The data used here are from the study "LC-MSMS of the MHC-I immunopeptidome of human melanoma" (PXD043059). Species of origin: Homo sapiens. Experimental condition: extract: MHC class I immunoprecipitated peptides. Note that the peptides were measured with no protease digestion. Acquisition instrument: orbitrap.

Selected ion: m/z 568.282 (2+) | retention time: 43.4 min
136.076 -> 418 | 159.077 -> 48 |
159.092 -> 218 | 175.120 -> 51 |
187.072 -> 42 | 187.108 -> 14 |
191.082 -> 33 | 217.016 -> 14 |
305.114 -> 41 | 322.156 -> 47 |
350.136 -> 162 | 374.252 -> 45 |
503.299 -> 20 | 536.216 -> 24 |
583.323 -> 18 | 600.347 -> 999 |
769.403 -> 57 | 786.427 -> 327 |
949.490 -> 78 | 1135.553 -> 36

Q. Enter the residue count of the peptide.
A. 9 amino acid residues.

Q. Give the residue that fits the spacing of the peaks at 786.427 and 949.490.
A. A residue mass of 163.063, that of tyrosine (Y), matches the observed gap of 163.063.

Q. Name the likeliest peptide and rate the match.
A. DAYWPEAKR
ID confidence: very high, 99%

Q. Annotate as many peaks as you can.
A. 136.076 (imm. Y), 159.077 (a2), 159.092 (imm. W), 175.120 (y1), 187.072 (b2), 350.136 (b3), 374.252 (y3), 503.299 (y4), 536.216 (b4), 583.323 (y5-17), 600.347 (y5), 769.403 (y6-17), 786.427 (y6), 949.490 (y7), 1135.553 (precursor)

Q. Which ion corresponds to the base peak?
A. At m/z 600.347 the ion is y5, which denotes the last 5 residues (PEAKR), charge 1+.

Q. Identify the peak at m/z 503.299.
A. Assignment for m/z 503.299: y4, i.e. the last 4 residues (EAKR), charge 1+.